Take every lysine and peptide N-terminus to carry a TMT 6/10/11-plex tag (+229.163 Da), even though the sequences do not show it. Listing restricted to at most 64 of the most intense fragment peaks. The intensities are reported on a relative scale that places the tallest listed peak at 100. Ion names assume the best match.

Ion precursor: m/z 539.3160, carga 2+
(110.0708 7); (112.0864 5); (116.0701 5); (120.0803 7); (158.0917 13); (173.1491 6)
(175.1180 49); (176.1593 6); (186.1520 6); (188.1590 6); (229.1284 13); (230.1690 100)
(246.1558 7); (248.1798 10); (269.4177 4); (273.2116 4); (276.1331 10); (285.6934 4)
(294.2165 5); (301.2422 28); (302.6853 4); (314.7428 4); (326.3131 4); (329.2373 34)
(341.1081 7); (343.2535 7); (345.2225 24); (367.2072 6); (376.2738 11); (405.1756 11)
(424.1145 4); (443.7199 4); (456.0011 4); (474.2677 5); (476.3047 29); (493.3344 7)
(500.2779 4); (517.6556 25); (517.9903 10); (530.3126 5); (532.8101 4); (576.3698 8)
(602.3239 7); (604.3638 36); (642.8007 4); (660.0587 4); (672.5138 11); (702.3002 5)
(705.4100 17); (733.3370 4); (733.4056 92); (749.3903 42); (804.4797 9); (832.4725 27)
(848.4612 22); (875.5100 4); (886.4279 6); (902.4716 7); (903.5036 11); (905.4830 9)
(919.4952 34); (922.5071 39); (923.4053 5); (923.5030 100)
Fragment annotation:
175.1180 y1
246.1558 y2
345.2225 y3
474.2677 y4
602.3239 y5
749.3903 y6
329.2373 b1
476.3047 b2
604.3638 b3
733.4056 b4
832.4725 b5
903.5036 b6
158.0917 y1-NH3
229.1284 y2-NH3
301.2422 a1
576.3698 a3
705.4100 a4
804.4797 a5
875.5100 a6
530.3126 p-H2O++
276.1331 internal FQ
405.1756 internal FQE
112.0864 immonium R-NH3
120.0803 immonium F
230.1690 intact tag
Top hit: VFQEVAR [very strong, 99%]
Molecular formula: C46[13C]4H81N12[15N]O13
Calculated monoisotopic mass: 1076.6181 Da
Backbone bonds with an ion: 6 of 6
Protein: Plasminogen activator inhibitor 1 (SERPINE1, A0A8C0SB04)
Organism: Canis lupus
Measured neutral mass: 1076.617 Da

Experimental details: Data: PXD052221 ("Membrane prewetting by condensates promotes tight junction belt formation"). The material is from Canis lupus familiaris. Conditions of this sample: strain: MDCK-II. Protease: trypsin. Instrument for these spectra: Orbitrap Fusion Lumos.